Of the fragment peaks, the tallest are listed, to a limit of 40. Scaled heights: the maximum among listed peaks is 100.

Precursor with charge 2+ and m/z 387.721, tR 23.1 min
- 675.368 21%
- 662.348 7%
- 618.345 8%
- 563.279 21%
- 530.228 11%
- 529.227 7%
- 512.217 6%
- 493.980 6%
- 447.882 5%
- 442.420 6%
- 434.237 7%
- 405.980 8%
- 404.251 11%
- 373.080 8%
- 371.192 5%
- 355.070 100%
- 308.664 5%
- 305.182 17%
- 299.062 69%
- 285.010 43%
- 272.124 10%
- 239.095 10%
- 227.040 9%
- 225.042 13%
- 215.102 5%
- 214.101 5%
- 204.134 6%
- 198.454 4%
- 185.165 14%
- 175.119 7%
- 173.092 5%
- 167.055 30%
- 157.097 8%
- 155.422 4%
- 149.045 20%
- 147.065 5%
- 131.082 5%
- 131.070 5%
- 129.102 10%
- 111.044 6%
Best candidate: VGDVVTGK
ID confidence: 0.99
PTMs: none
Molecular formula: C33H59N9O12
Theoretical neutral mass: 773.4283 Da
Share of listed intensity explained: 17%
Bonds covered: 6 of 7
Order not fixed by the main ion series: G7-K8
Peak identities: y2 204.13, y3 305.18, y4 404.25, y6 618.35, y7 675.37, b2 157.10, b3 272.12, b4 371.19, a2 129.10

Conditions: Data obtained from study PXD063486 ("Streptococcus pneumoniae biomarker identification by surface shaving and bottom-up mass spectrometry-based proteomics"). The origin of the sample is Streptococcus pneumoniae. Recorded for this sample: strain: CCUG 17113; material: intact cells (surface-shaved peptides); medium: Columbia agar with 5% horse blood; time: 18 h (stationary phase); extract: trypsin surface shaving; method: Orbitrap Fusion Lumos, DDA. The proteins had been digested by trypsin.